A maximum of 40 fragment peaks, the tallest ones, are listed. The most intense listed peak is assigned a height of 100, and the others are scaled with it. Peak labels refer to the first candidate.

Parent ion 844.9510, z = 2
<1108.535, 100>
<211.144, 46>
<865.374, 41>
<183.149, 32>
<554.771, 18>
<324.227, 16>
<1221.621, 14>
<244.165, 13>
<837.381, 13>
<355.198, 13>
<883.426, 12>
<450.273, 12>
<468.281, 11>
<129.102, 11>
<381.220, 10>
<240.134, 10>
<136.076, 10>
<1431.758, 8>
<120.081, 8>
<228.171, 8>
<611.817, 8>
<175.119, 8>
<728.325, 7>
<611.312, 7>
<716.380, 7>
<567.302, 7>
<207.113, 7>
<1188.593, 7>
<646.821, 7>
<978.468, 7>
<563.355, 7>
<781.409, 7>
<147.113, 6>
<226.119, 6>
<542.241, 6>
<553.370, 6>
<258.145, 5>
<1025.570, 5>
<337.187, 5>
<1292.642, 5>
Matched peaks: 1108.54 -> y9; 211.14 -> internal LP; 183.15 -> internal LP-CO; 554.77 -> y9++; 324.23 -> internal LPI; 1221.62 -> y10; 244.17 -> y2; 355.20 -> b4; 883.43 -> y7; 450.27 -> b5-H2O; 468.28 -> b5; 129.10 -> y1-H2O; 381.22 -> y3; 240.13 -> b3-H2O; 1431.76 -> y12; 611.82 -> y10++ isotope; 611.31 -> y10++; 716.38 -> y12++; 567.30 -> y4; 563.36 -> b6-H2O; 147.11 -> y1; 226.12 -> internal PQ; 542.24 -> internal PQGC[+57.0215]V; 258.15 -> b3; 337.19 -> b4-H2O
Leading candidate: GSLPILPQGC[+57.0215]VWHPK
Probability correct: 99%
Runners-up: none
Mods: carbamidomethylation on C10 | Formula: C78H121N21O19S | Theoretical neutral mass: 1687.8868 Da | Error: +0.4 ppm | Protein match: WD repeat and coiled-coil-containing protein (WDCP, Q9H6R7) | Position in protein: 110-124 | Species: Homo sapiens | Measured neutral mass: 1687.887 Da | Order not fixed by the main ion series: G1-L3, P7-Q8, G9-V11

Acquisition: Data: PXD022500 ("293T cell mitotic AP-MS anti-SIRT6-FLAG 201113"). Source organism: Homo sapiens. Paclitaxel-arrested 293T cells lysed, anti-FLAG immunoprecipitation, SDS-PAGE, in-gel tryptic digestion; nano-LC C18 120 min gradient, Q Exactive HF-X DDA, ion trap CID MS/MS; Sequest HT/Proteome Discoverer and SAINT scoring. Recorded for this sample: strain: HEK293T; material: cells; treatment: paclitaxel (mitotic arrest); time: mitosis; medium: DMEM with 10% fetal bovine serum; extract: anti-FLAG immunoprecipitation, in-gel digest. Enzyme used for proteolysis: trypsin. For these spectra the fragmentation method was HCD.